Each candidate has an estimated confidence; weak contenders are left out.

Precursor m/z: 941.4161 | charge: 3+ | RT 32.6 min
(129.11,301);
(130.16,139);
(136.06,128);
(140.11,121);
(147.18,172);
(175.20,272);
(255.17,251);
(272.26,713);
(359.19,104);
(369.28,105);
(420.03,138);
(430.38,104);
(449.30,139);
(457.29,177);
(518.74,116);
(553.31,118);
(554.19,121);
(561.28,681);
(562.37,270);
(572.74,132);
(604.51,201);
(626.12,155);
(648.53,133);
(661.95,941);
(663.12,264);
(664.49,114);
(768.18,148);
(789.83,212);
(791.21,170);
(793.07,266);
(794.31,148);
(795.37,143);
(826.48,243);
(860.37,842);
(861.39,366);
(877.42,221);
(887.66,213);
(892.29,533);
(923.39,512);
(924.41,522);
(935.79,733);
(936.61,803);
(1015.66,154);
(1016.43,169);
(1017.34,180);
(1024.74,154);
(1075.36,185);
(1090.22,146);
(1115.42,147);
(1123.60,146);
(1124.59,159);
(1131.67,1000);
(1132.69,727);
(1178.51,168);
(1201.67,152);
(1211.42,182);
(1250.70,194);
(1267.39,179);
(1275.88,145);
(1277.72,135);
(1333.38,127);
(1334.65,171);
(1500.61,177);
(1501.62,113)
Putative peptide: RYEQSEEREDYSQYVPSDGTMPR
How sure: confident, 99%
Modified residues: none | Elemental formula: C118H176N34O45S | Monoisotopic mass: 2821.2250 Da | Error: +0.5 ppm | Bonds covered: 11 of 22 | Protein match: Regulating synaptic membrane exocytosis protein 2 (Rims2, Q9EQZ7) | Location: 286-308 | Observed mass: 2821.226 Da | Order taken from the database: R1-E3, E7-E9, Y11-S12, Q13-V15, P16-D18, G19-M21
Interpreted peaks: 129.11 (a1); 136.06 (imm(Y)); 175.20 (y1); 255.17 (y2-NH3); 272.26 (y2); 449.30 (b3); 561.28 (y5); 562.37 (y5+i); 604.51 (b9(2+)); 626.12 (y11(2+)); 661.95 (b10(2+)); 664.49 (b5); 860.37 (y8); 861.39 (y8+i); 923.39 (b14-H2O(2+)); 935.79 (precursor-H2O(3+)); 1015.66 (y17(2+)); 1123.60 (y19(2+)); 1131.67 (b18(2+)); 1201.67 (b20-H2O(2+)); 1250.70 (y11); 1275.88 (b21(2+)); 1500.61 (y13); 1501.62 (y13+i)

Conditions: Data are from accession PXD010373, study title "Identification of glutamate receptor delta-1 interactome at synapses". Sample species: Mus musculus. Experimental condition: strain: Swiss; material: brain synaptic membrane fraction; time: postnatal day 15; extract: immunoprecipitation, on-bead tryptic digest. Proteins were digested with trypsin. Fragmentation was carried out by HCD, with Orbitrap Fusion Lumos as the instrument. Fragment m/z values are accurate only to about 0.5.